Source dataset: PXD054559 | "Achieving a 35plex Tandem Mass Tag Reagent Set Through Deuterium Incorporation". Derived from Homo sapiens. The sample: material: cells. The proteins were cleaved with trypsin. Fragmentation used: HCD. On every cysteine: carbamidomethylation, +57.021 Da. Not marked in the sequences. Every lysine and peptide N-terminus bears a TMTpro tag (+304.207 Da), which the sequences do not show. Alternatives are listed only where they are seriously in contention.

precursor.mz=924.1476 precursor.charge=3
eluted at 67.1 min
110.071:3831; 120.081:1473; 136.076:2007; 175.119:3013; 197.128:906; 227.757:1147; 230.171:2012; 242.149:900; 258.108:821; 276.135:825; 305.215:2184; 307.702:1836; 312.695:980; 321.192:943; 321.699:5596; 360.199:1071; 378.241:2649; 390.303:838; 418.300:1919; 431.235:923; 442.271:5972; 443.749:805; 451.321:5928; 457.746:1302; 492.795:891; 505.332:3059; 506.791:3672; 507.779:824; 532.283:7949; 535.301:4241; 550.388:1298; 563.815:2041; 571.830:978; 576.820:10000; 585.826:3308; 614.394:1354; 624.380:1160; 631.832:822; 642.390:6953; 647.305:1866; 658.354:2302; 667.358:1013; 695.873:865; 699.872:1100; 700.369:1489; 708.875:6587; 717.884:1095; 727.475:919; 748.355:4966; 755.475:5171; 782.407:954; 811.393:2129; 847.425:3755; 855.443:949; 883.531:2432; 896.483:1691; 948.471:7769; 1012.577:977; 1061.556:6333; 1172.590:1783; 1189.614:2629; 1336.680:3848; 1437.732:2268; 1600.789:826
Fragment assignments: 175.119 [y1+ +R], 360.199 [y3+ +GQ], 431.235 [y4+ +A], 532.283 [y5+ +T], 647.305 [y6+ +D], 748.355 [y7+ +T], 847.425 [y8+ +V], 948.471 [y9+ +T], 1061.556 [y10+ +L], 1189.614 [y11+ +Q], 1336.680 [y12+ +F], 1437.732 [y13+ +T], 1600.789 [y14+ +Y], 418.300 [b1+ +L], 505.332 [b2+ +S], 642.390 [b3+ +H], 321.699 [b3++], 755.475 [b4+ +L], 378.241 [b4++], 883.531 [b5+ +Q], 442.271 [b5++], 1012.577 [b6+ +E], 506.791 [b6++], 535.301 [b7++ +G], 585.826 [b8++ +T], 667.358 [b9++ +Y], 717.884 [b10++ +T], 855.443 [b12++ +FQ], 1172.590 [y11-NH3+], 624.380 [b3-H2O+], 312.695 [b3-H2O++], 576.820 [b8-H2O++], 658.354 [b9-H2O++], 708.875 [b10-H2O++], 782.407 [b11-H2O++], 390.303 [a1+], 614.394 [a3+], 727.475 [a4+], 242.149 [LQ internal], 258.108 [QE internal], 276.135 [FQ internal], 110.071 [imm H], 120.081 [imm F], 136.076 [imm Y], 305.215 [tag ion]
Sequence: LSHLQEGTYTFQLTVTDTAGQR, probability 99%
Modifications: only the fixed ones
Molecular formula: C115[13C]7H193N31[15N]2O40
Calculated mass: 2769.4258 Da
Error: -1.7 ppm
Explained intensity: 82%
Bonds covered: 20 of 21
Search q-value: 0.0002
Protein match: Low-density lipoprotein receptor-related protein 11 (LRP11, Q86VZ4)
Species: Homo sapiens
Observed mass: 2769.421 Da